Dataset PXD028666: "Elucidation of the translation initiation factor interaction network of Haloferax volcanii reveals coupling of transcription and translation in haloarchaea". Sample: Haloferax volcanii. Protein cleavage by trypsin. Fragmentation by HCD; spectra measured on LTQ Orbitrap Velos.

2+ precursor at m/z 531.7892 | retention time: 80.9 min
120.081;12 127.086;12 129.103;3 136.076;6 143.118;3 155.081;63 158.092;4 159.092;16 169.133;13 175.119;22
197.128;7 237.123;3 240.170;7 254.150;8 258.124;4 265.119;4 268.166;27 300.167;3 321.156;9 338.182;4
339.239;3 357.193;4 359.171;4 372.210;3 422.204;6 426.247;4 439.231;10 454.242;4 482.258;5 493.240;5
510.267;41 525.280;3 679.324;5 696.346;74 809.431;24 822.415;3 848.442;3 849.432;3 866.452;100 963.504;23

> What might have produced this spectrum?
1. VPGLWATYR	near certain, 99%

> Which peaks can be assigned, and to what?
127.09 [int(PG-CO)], 136.08 [imm(Y)], 155.08 [int(PG)], 158.09 [y1-NH3], 159.09 [imm(W)], 169.13 [a2], 175.12 [y1], 197.13 [b2], 237.12 [int(TY-CO)], 254.15 [b3], 258.12 [int(WA)], 265.12 [int(TY)], 268.17 [int(PGL)], 321.16 [y2-NH3], 338.18 [y2], 357.19 [int(GLW)], 359.17 [int(WAT)], 422.20 [y3-NH3], 439.23 [y3], 454.24 [int(PGLW)], 482.26 [y8++], 493.24 [y4-NH3], 510.27 [y4], 525.28 [int(PGLWA)], 679.32 [y5-NH3], 696.35 [y5], 809.43 [y6], 848.44 [y7-H2O], 849.43 [y7-NH3], 866.45 [y7], 963.50 [y8]

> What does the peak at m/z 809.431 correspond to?
The ion y6 accounts for m/z 809.431: the last 6 residues (LWATYR), charge 1+.

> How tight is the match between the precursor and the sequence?
Calculation gives m/z 531.7902, hence an error of -1.9 ppm.